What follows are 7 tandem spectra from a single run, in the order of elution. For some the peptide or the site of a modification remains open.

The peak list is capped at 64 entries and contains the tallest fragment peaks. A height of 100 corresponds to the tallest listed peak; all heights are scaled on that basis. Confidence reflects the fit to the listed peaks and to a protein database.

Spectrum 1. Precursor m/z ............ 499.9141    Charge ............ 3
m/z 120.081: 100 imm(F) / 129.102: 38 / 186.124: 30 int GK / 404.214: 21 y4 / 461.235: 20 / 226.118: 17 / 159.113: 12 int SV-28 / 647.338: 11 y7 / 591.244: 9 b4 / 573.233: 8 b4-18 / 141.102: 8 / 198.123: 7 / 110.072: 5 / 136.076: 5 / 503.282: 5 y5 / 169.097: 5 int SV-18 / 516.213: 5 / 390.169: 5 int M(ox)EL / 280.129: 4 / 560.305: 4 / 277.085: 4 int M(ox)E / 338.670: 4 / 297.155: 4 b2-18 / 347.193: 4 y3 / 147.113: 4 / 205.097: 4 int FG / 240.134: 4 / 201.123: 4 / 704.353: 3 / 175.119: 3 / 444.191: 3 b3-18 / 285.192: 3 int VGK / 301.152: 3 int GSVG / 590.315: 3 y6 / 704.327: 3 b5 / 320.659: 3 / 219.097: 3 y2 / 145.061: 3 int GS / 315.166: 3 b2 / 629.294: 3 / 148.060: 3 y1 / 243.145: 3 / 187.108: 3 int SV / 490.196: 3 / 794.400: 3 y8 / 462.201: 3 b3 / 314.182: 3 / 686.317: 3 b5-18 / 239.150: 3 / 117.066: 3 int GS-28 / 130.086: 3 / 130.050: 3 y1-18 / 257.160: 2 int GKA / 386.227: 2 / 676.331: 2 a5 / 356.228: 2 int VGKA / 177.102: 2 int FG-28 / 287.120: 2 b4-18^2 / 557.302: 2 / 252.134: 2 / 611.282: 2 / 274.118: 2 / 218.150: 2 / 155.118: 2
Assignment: (cam)-EKM(ox)ELFGSVGKAE (confidence 65%); EK(cam)M(ox)ELFGSVGKAE (confidence 5%); something unlisted (confidence 30%)
The doubt is over which residue is modified.

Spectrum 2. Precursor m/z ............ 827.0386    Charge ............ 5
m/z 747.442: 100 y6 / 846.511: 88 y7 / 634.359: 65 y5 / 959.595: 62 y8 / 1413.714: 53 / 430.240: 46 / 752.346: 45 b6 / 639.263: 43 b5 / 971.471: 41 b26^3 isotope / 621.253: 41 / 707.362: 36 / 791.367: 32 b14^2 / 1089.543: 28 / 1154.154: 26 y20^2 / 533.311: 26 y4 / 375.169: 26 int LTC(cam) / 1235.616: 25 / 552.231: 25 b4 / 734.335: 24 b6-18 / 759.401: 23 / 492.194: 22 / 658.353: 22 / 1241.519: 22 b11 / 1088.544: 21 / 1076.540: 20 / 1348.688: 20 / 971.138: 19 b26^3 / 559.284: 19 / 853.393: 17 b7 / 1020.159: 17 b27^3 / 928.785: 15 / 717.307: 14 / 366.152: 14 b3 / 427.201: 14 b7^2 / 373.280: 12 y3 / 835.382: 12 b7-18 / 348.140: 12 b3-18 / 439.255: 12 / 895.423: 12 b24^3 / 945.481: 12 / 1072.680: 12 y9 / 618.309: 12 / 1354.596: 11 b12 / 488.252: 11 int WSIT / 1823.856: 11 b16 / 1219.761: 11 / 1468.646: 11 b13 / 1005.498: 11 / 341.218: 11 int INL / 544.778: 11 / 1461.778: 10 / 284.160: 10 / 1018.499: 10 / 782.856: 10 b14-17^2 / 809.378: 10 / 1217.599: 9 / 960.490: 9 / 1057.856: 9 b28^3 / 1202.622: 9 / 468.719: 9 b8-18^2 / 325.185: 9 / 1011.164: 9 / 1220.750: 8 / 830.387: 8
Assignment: HNNWSITTDDGINLLEPGKTPHENVQFLLVLTC(cam)ILK isolated at M+1 (confidence 98%)
Bond coverage: 19 of 35
Protein match: Glutamate--ammonia ligase, catalytic domain protein (glnA, C7G5D7)

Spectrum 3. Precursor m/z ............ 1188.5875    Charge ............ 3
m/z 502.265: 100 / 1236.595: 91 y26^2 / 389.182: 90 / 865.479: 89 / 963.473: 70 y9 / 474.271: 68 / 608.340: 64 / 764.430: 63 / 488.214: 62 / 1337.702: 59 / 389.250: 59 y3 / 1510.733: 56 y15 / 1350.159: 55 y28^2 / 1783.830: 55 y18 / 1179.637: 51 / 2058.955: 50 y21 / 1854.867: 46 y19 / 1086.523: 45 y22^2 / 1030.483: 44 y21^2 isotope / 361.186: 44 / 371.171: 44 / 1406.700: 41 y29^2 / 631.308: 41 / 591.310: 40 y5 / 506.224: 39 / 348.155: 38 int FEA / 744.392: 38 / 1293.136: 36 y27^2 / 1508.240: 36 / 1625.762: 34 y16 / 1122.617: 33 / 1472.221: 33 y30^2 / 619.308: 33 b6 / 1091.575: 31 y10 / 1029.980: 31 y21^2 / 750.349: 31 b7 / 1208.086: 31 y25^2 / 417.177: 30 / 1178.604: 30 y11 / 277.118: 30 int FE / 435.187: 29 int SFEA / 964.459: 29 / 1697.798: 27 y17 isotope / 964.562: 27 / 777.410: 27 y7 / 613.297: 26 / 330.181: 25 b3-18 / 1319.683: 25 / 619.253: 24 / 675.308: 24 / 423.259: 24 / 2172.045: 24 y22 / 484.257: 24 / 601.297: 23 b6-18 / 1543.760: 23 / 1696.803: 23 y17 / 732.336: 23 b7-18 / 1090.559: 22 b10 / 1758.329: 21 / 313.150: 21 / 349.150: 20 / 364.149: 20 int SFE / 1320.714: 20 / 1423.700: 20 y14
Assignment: LSFEAAMLNLGGSVLGFASADSSSASKGESVSDTIR isolated at M+2 (confidence 99%)
Bond coverage: 20 of 35
Protein match: Aspartate carbamoyltransferase (pyrB, A0AAQ2UB41)

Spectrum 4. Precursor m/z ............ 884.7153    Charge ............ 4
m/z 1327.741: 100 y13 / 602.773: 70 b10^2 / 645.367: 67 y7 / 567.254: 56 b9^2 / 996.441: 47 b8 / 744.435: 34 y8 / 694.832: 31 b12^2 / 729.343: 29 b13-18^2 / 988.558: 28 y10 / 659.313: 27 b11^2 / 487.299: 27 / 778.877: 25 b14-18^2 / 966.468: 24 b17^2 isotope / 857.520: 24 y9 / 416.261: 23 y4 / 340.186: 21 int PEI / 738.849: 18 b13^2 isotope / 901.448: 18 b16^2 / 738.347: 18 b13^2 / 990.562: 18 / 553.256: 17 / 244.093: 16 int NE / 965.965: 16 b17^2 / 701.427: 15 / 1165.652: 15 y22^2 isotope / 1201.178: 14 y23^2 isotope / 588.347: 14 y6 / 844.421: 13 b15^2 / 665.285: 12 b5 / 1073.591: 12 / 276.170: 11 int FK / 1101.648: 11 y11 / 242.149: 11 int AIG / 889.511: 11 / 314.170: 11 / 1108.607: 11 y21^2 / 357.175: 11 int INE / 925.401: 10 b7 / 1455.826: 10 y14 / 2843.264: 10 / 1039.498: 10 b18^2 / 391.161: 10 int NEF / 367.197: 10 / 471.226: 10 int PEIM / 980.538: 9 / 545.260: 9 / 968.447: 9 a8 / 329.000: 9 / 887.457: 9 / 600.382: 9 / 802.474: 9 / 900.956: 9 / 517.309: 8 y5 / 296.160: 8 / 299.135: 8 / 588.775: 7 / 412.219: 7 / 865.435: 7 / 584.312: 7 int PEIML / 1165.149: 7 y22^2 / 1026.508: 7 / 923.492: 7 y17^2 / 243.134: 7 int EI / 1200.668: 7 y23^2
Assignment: DYRTEPYAHALASVINEFKPEIMLVGATAIGR isolated at M+3 (confidence 99%)
Bond coverage: 21 of 31
Protein match: Caffeyl-CoA reductase-Etf complex subunit CarE (etfA, C7G573)

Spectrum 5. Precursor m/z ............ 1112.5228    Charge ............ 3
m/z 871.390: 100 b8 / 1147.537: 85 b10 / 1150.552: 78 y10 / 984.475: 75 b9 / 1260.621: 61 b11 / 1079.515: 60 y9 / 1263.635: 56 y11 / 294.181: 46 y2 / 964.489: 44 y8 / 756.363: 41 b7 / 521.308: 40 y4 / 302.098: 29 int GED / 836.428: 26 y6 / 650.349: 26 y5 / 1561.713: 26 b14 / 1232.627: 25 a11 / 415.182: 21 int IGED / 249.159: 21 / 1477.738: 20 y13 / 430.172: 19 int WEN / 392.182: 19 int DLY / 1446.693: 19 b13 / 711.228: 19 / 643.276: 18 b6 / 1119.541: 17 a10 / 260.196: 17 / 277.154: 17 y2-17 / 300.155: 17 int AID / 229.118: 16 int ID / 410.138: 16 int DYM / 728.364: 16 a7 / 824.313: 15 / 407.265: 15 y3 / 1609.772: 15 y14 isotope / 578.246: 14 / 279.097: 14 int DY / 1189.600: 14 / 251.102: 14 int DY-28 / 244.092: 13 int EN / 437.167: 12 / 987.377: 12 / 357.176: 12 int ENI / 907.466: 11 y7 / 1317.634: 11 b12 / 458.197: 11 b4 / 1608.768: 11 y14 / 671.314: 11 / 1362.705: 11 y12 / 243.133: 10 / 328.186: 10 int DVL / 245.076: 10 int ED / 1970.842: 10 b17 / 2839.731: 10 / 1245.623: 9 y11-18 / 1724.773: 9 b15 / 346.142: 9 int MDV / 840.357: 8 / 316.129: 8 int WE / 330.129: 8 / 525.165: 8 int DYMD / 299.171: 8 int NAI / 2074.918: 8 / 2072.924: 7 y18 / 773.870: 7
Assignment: ADRDNAIDLYIGEDYMDVLADGAWENIFK isolated at M+3 (confidence 99%)
Bond coverage: 23 of 28
Protein match: AICARFT/IMPCHase bienzyme (purH, C7GEX3)

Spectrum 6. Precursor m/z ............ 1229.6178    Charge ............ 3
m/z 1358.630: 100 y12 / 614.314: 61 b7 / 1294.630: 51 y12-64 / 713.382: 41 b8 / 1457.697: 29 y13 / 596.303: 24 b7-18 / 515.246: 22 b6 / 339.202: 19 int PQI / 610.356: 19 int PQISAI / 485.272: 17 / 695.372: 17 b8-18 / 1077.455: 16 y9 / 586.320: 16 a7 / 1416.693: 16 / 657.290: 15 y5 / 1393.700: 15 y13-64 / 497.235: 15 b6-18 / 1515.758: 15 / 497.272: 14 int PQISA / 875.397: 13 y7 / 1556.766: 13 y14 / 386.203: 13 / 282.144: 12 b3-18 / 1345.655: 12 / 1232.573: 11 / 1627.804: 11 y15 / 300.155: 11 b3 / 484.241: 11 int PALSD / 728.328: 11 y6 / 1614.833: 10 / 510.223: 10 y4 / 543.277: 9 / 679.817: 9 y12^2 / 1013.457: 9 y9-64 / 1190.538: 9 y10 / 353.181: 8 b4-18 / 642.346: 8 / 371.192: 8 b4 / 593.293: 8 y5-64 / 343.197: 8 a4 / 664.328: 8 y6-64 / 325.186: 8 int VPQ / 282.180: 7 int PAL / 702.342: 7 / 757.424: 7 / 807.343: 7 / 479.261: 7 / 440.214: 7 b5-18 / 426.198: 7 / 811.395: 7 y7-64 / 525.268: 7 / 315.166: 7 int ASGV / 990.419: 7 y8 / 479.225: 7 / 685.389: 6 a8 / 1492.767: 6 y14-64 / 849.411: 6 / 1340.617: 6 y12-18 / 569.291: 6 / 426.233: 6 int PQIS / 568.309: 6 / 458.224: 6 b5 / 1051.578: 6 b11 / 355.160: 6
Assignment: EVAASGVVPQISAIFGSC(cam)GGGLAVVPALSDFAFM(ox)ESK isolated at M+2 (confidence 98%)
Bond coverage: 18 of 36

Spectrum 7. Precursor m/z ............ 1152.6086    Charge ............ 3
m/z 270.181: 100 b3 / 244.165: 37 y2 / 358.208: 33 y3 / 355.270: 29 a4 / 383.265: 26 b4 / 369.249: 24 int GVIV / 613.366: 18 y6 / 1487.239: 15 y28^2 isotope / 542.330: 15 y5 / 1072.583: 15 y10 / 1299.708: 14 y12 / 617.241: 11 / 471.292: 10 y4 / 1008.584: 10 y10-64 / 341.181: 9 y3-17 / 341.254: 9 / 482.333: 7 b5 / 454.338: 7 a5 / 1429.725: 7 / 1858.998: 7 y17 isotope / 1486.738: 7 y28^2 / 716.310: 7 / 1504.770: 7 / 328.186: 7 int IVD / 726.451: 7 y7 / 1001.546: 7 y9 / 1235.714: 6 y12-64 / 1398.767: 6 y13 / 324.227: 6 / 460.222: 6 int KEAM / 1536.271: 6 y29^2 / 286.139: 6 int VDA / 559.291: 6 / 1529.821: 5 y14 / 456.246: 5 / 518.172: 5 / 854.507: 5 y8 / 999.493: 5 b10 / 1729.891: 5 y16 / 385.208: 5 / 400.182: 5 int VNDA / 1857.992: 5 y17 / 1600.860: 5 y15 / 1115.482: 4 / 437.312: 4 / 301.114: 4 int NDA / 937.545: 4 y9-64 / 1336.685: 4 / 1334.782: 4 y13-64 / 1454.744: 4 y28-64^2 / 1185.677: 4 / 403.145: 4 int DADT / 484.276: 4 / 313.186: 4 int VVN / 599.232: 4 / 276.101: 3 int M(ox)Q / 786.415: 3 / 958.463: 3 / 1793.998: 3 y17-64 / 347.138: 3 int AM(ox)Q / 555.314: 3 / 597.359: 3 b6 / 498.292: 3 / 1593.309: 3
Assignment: IGVIVDADTDVVNDAVKEAMVNIAM(ox)QIAALNPK isolated at M+2 (confidence 50%); IGVIVDADTDVVN(deam)DAVKEAMVNIAM(ox)QIAALNPK isolated at M+1 (confidence 50%)
A deamidated peptide is hard to tell from a heavier isotope of the unmodified one.
Protein match: Elongation factor Ts (tsf, C7GBS4)

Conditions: The biological source of the sample is Roseburia intestinalis L1-82. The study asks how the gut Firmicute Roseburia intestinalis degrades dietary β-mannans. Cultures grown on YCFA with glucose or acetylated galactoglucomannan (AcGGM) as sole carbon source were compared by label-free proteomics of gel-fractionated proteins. Mid-exponential cultures; bead-beating lysis, TCA precipitation, SDS-PAGE cut into five slices, in-gel tryptic digestion, C18 ZipTip desalting; nanoLC-MS/MS on Q Exactive; MaxQuant label-free quantification. Sample details: strain: L1-82; genome: PRJNA30005; medium: YCFA with 0.5% glucose; time: mid-exponential phase. enzyme=trypsin. Measured on Q Exactive (HCD).